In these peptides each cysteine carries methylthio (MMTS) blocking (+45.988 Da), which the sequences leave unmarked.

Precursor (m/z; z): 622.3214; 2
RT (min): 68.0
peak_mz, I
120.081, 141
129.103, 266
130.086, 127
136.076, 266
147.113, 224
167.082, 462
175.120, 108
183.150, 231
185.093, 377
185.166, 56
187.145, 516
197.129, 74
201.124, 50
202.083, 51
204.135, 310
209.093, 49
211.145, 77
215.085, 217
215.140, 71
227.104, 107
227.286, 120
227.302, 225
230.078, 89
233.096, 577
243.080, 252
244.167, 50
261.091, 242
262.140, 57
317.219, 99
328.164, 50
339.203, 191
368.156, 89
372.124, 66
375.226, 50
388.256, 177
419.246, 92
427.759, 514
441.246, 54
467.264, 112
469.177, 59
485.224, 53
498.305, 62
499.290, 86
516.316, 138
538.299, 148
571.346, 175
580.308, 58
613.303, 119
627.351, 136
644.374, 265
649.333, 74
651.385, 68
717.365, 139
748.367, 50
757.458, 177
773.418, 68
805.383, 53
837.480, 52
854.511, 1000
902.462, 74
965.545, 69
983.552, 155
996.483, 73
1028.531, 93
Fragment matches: 147.113 -> y1+ +K, 204.135 -> y2+ +G, 317.219 -> y3+ +L, 388.256 -> y4+ +A, 516.316 -> y5+ +Q, 644.374 -> y6+ +Q, 757.458 -> y7+ +L, 854.511 -> y8+ +P, 427.759 -> y8++, 983.552 -> y9+ +E, 261.091 -> b2+ +EM, 129.103 -> y1-H2O+, 130.086 -> y1-NH3+, 499.290 -> y5-NH3+, 627.351 -> y6-NH3+, 837.480 -> y8-NH3+, 419.246 -> y8-NH3++, 965.545 -> y9-H2O+, 243.080 -> b2-H2O+, 372.124 -> b3-H2O+, 469.177 -> b4-H2O+, 233.096 -> a2+, 183.150 -> int(PL-CO), 209.093 -> int(EP-H2O), 211.145 -> int(PL), 227.104 -> int(EP), 328.164 -> int(QQA), 339.203 -> int(PLQ), 441.246 -> int(LQQA), 467.264 -> int(PLQQ), 538.299 -> int(PLQQA), 651.385 -> int(PLQQAL)
Sequence: EMEPLQQALGK
ID confidence: confident, 99%
Modifications: none
Elemental formula: C53H90N14O18S
Explained intensity: 60%
Bonds covered: 9 of 10
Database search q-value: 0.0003
Measured neutral mass: 1242.628 Da
Residues the ladder does not order: E1-M2

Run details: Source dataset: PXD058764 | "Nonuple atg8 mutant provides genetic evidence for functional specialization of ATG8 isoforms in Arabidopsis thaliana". The origin of the sample is Arabidopsis thaliana. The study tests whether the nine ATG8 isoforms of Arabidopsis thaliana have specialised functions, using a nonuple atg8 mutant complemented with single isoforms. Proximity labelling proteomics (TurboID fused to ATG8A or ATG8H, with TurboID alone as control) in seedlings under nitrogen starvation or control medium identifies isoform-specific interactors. Experimental condition: strain: Col-0; material: seedlings, 7-day-old; extract: streptavidin pull-down of biotinylated proteins, on-bead trypsin digest. Protein cleavage by trypsin. MS2 spectra: HCD, acquired on Orbitrap Exploris 480.